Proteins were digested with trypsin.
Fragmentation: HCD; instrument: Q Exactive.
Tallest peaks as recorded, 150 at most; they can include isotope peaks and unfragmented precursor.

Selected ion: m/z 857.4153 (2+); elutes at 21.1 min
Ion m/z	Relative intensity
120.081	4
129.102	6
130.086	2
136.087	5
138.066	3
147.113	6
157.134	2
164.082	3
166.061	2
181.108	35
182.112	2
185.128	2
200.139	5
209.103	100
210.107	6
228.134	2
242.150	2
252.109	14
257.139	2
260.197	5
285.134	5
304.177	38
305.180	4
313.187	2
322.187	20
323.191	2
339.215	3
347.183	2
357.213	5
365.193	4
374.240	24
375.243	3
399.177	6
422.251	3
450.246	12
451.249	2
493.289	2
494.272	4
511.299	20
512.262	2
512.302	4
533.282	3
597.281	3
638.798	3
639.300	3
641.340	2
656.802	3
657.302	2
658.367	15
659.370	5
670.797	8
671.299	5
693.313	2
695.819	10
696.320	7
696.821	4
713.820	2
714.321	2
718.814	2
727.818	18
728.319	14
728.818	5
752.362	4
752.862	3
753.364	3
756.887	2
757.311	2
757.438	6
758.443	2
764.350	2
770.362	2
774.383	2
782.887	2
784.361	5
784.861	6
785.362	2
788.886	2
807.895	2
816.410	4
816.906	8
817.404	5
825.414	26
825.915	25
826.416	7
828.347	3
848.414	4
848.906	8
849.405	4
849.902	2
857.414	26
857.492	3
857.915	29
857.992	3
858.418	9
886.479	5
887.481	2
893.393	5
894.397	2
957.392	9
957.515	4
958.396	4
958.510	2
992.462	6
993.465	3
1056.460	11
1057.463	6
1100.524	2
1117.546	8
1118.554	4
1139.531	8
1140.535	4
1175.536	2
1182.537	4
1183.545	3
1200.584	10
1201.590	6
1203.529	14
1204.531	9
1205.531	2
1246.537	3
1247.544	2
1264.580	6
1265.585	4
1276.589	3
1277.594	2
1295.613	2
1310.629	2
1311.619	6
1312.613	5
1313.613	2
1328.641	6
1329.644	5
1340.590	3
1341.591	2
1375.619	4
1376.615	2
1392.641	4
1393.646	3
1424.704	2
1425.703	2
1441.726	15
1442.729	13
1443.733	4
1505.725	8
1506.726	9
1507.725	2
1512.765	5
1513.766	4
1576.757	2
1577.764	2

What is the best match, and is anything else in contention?
HALQM(+15.99)C(+57.02)AEVFHNLK
ID confidence: near certain, 99%
Competing matches: none

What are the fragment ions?
147.113: y1, 260.197: y2, 374.240: y3, 511.299: y4, 658.367: y5, 757.438: y6, 886.479: y7, 957.515: y8, 1117.546: y9, 1264.580: y10, 1392.641: y11, 1505.725: y12, 1576.757: y13, 788.886: y13 2+, 209.103: b2, 322.187: b3, 450.246: b4, 597.281: b5, 757.311: b6, 828.347: b7, 957.392: b8, 1056.460: b9, 1203.529: b10, 1340.590: b11, 670.797: b11 2+, 727.818: b12 2+, 784.361: b13 2+, 129.102: y1-H2O, 130.086: y1-NH3, 357.213: y3-NH3, 493.289: y4-H2O, 494.272: y4-NH3, 641.340: y5-NH3, 1100.524: y9-NH3, 1200.584: y10-CH4SO, 1328.641: y11-CH4SO, 1375.619: y11-NH3, 1441.726: y12-CH4SO, 1512.765: y13-CH4SO, 756.887: y13-CH4SO 2+, 304.177: b3-H2O, 533.282: b5-CH4SO, 693.313: b6-CH4SO, 764.350: b7-CH4SO, 893.393: b8-CH4SO, 992.462: b9-CH4SO, 1139.531: b10-CH4SO, 1276.589: b11-CH4SO, 718.814: b12-H2O 2+, 181.108: a2, 422.251: a4, 1175.536: a10, 825.414: precursor-CH4SO 2+, 848.414: precursor-H2O 2+, 848.906: precursor-NH3 2+, 857.414: precursor 2+, 157.134: internal AL-CO, 185.128: internal AL, 200.139: internal NL-CO, 228.134: internal NL, 242.150: internal LQ, 252.109: internal HN, 257.139: internal FH-CO, 285.134: internal FH, 313.187: internal ALQ, 365.193: internal HNL, 399.177: internal FHN, 512.262: internal FHNL, 120.081: imm. F, 182.112: a2 13C, 210.107: b2 13C, 305.180: b3-H2O 13C, 323.191: b3 13C, 375.243: y3 13C, 451.249: b4 13C, 512.302: y4 13C, 659.370: y5 13C, 671.299: b11 2+ 13C, 728.319: b12 2+ 13C, 728.818: b12 2+ 13C2, 758.443: y6 13C, 784.861: b13 2+ 13C, 785.362: b13 2+ 13C2, 825.915: precursor-CH4SO 2+ 13C, 826.416: precursor-CH4SO 2+ 13C2, 849.405: precursor-NH3 2+ 13C, 849.902: precursor-NH3 2+ 13C2, 857.915: precursor 2+ 13C, 858.418: precursor 2+ 13C2, 887.481: y7 13C, 894.397: b8-CH4SO 13C, 958.396: b8 13C, 958.510: y8 13C, 993.465: b9-CH4SO 13C, 1057.463: b9 13C, 1118.554: y9 13C, 1140.535: b10-CH4SO 13C, 1201.590: y10-CH4SO 13C, 1204.531: b10 13C, 1205.531: b10 13C2, 1265.585: y10 13C, 1277.594: b11-CH4SO 13C, 1329.644: y11-CH4SO 13C, 1341.591: b11 13C, 1376.615: y11-NH3 13C, 1393.646: y11 13C, 1442.729: y12-CH4SO 13C, 1443.733: y12-CH4SO 13C2, 1506.726: y12 13C, 1507.725: y12 13C2, 1513.766: y13-CH4SO 13C, 1577.764: y13 13C

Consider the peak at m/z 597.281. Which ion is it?
m/z: 597.281 | Ion: b5 | Description: the first 5 residues (HALQM), charge 1+